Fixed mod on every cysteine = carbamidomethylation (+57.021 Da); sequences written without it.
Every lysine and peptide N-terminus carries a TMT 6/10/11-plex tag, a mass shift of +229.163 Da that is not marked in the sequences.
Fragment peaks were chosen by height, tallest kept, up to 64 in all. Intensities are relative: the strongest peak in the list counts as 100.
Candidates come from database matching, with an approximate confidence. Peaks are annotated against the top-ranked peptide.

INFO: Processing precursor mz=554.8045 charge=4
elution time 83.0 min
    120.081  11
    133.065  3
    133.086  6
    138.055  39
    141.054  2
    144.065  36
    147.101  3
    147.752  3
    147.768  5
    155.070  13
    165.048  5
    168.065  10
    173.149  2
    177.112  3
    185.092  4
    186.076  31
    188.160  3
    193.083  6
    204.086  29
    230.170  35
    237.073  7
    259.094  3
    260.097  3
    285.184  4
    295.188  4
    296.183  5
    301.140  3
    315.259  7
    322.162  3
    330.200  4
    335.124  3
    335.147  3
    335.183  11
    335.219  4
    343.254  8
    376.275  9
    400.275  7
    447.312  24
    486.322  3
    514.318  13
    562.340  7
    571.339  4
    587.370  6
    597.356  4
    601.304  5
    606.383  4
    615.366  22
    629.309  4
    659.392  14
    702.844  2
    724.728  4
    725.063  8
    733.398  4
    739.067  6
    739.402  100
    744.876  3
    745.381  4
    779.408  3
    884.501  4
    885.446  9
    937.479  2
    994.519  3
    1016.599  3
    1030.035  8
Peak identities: none
Possible peptides: unidentified
Observed mass: 2215.189 Da

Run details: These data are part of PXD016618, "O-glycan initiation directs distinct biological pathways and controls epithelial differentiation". This sample is of Homo sapiens origin. Sample conditions: run type: fraction series; strain: HaCaT; material: keratinocyte cell line; extract: Jacalin lectin enriched desialylated O-glycopeptides; method: TMT10plex, Orbitrap Fusion, HCD/ETD; mixed conditions: wild type, GALNT1 knockout, GALNT2 knockout, GALNT3 knockout (three clones each); fraction: high pH fraction 8. Proteolysis: trypsin.